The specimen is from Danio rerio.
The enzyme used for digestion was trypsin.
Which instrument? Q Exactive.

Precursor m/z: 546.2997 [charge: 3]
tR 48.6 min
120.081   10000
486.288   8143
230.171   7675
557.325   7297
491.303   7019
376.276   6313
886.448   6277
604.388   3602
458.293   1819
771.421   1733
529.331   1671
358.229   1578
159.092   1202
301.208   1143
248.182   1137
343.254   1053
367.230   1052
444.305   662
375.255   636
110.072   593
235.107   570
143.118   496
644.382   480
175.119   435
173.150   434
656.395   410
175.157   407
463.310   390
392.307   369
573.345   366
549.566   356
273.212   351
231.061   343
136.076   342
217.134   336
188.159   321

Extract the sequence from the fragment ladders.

With a charge of 3+, the precursor at m/z 546.2997 amounts to 1635.877 Da as a neutral molecule.

y series from the C-terminal end, starting value H2O + H+ (19.018):
y1 376.276: +357.258 = K(+229.16)
y2 491.303: +115.027 = D
y3 604.388: +113.085 = L/I
Remainder from the last y ion to MH+: 1032.50 = an unresolved gap

b series, reading in from the N-terminus, initial value a proton (1.007):
b1 301.208: +300.201 = A with the terminal +229.16
b2 358.229: +57.021 = G
b3 486.288: +128.059 = Q
b4 557.325: +71.037 = A
b5 656.395: +99.070 = V
b6 771.421: +115.026 = D
b7 886.448: +115.027 = D

Joining the ladders at b 886.448 and y 604.388: 147.06 = F

The matching sequence is [+229.1629]-AGQAVDDFIDK[+229.1629], which has a calculated mass of 1635.887 Da. The mass differences alone cannot distinguish L from I.

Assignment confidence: 0.99
Assignments: 120.081 (immonium F), 486.288 (b3), 230.171 (intact tag), 557.325 (b4), 491.303 (y2), 376.276 (y1), 886.448 (b7), 604.388 (y3), 458.293 (a3), 771.421 (b6), 529.331 (a4), 358.229 (b2), 301.208 (b1), 367.230 (y4-H2O++), 656.395 (b5), 273.212 (a1), 231.061 (internal-DD)